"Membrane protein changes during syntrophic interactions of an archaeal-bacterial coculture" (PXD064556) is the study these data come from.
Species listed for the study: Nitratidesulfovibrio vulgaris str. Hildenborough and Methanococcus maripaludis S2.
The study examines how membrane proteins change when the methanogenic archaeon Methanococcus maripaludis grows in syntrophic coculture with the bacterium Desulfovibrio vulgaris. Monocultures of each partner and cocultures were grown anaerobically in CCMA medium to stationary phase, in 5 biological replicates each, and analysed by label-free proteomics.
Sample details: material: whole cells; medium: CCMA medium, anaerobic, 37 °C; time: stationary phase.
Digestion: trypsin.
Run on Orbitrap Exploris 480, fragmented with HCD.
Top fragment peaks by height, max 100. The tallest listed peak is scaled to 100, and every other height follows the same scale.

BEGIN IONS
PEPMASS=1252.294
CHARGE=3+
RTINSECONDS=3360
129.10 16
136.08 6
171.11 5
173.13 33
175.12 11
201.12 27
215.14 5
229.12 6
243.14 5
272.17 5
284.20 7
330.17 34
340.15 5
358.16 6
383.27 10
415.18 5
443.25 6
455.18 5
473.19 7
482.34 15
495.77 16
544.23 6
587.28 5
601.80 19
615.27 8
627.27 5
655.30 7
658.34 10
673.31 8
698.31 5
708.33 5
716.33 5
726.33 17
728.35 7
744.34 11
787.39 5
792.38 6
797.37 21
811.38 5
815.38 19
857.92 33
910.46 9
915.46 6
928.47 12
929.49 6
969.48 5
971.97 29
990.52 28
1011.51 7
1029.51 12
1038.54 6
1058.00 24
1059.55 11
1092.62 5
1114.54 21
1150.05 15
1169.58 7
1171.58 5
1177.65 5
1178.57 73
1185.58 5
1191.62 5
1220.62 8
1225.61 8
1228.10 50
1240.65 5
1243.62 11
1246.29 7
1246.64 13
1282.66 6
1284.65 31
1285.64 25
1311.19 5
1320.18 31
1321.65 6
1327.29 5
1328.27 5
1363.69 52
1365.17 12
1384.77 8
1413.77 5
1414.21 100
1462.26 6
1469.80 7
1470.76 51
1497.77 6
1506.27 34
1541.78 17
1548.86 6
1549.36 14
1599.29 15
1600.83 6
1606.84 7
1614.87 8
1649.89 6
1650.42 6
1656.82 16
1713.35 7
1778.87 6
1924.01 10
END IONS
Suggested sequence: TVELDDAALTSAIVGAIGDLDMHMLPDARGEASMLR
P(correct): 99%
Molecular formula: C158H264N44O55S3
Calculated mass: 3753.8376 Da
Intensity explained: 76%
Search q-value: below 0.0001
Organism: Nitratidesulfovibrio vulgaris
Precursor neutral mass: 3753.860 Da
Stretches of unproven order: T1-V2, G18-D19, L20-D21, H23-M24, P26-D27, A28-L35
Explained peaks: 1414.21 y27++; 1178.57 y22++; 1363.69 y26++; 1470.76 y28++; 1228.10 y23++; 330.17 b3; 1506.27 y29++; 857.92 y15++; 173.13 a2; 1284.65 y24++; 1320.18 y25++; 971.97 y17++; 990.52 y9; 201.12 b2; 1058.00 y19++; 797.37 b8-H2O; 1114.54 y20++; 815.38 b8; 601.80 y11++; 726.33 b7-H2O; 1541.78 y30++; 1656.82 y32++; 495.77 y9++; 1599.29 y31++; 1150.05 y21++; 1246.64 precursor-NH3+++; 928.47 b9; 1029.51 b10; 175.12 y1; 744.34 b7; 658.34 y12++; 910.46 b9-H2O; 673.31 b6; 1220.62 b24++; 473.19 internal ELDD; 1011.51 b10-H2O; 284.20 internal AIV; 1713.35 y33++; 1246.29 precursor-H2O+++; 655.30 b6-H2O; 1169.58 b12-H2O; 1497.77 y29-NH3++; 358.16 internal ELD; 1462.26 y28-NH3++; 443.25 b4; 792.38 y14++; 229.12 internal VE; 1282.66 b13-H2O; 1185.58 y11-NH3; 340.15 internal ELD-H2O; 215.14 internal LT; 243.14 internal EL; 171.11 internal IG; 787.39 a8; 415.18 internal LDDA